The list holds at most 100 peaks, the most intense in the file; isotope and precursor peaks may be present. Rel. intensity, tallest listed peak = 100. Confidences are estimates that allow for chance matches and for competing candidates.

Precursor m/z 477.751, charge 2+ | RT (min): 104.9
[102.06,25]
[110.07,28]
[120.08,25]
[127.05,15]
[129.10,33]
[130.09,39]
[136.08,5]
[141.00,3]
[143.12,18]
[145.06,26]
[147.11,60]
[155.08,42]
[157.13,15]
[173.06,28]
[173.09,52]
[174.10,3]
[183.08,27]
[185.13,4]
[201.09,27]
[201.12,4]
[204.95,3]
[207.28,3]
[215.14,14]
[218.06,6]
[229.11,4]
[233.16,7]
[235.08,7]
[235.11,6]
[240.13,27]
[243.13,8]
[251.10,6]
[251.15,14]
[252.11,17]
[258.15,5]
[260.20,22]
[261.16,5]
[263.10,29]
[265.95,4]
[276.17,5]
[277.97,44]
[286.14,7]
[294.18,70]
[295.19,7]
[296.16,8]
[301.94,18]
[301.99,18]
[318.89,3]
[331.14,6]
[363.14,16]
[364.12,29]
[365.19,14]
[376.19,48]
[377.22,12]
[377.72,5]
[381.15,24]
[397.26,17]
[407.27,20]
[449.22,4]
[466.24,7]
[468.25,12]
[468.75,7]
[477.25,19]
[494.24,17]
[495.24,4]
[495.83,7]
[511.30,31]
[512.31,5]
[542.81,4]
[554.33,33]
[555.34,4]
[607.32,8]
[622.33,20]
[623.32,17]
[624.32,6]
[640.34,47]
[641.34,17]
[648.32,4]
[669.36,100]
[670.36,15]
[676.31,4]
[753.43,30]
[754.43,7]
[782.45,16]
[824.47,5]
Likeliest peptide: DGLDFLFK (confidence 99%)
Modified residues: none | Formula: C46H67N9O13 | Explained intensity: 36% | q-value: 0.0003 | Neutral mass: 953.487 Da
Assignments:
120.08,F immonium
129.10,y1-H2O+
130.09,y1-NH3+
145.06,a2+
147.11,y1+
173.06,b2+
258.15,a3+
276.17,y2-H2O+
286.14,b3+
294.18,y2+
295.19,y2+ isotope
376.19,int. LDF
407.27,y3+
554.33,y4+
555.34,y4+ isotope
669.36,y5+
670.36,y5+ isotope
782.45,y6+

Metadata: Sample organism: Arabidopsis thaliana. Sample conditions: strain: Columbia-0; genotype: wild type. Enzymatic digestion was performed using trypsin. Peptides were fragmented with HCD and the spectra were recorded on Q Exactive HF.